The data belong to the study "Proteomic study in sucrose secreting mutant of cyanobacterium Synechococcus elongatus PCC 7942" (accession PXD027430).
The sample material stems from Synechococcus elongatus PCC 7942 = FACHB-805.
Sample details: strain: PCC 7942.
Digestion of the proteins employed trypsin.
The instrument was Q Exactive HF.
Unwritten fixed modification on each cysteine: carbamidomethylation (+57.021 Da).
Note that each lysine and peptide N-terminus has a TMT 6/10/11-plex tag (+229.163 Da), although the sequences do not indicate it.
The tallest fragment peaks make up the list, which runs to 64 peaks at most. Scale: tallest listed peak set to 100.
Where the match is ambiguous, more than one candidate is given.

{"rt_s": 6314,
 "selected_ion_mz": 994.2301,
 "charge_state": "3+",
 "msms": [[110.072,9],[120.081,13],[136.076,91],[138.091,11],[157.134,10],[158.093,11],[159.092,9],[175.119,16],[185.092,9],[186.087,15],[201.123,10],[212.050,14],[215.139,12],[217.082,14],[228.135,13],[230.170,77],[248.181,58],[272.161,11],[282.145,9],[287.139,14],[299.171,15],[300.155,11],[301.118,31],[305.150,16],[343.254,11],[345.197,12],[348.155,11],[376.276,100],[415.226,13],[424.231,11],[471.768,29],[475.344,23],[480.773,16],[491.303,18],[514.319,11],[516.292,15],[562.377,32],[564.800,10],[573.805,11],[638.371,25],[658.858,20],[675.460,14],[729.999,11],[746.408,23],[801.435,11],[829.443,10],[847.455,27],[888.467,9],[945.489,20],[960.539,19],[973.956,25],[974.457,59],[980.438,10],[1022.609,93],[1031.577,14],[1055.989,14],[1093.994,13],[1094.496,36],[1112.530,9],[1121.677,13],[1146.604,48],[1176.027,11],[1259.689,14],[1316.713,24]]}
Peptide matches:
1. LMSGQTLADLGITSELVPSYLSVK [99%]
Modifications: only the fixed ones; Calculated monoisotopic mass: 2979.6608 Da; Precursor error: +2.6 ppm; Matched intensity: 48%; Cleavages seen: 14 of 23; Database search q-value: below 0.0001; Protein's organism: Synechococcus elongatus
Assigned peaks: 376.28 is y(1) | 1022.61 is y(7) | 136.08 is imm(Y) | 230.17 is tag ion | 1146.60 is b(9) | 562.38 is y(3) | 847.46 is b(6) | 1316.71 is b(11) | 746.41 is b(5) | 475.34 is y(2) | 960.54 is b(7) | 675.46 is y(4) | 1031.58 is b(8) | 1259.69 is b(10) | 1121.68 is y(8) | 272.16 is internal GIT | 348.16 is internal PSY | 343.25 is b(1) | 300.16 is internal LAD | 829.44 is b(6)-H2O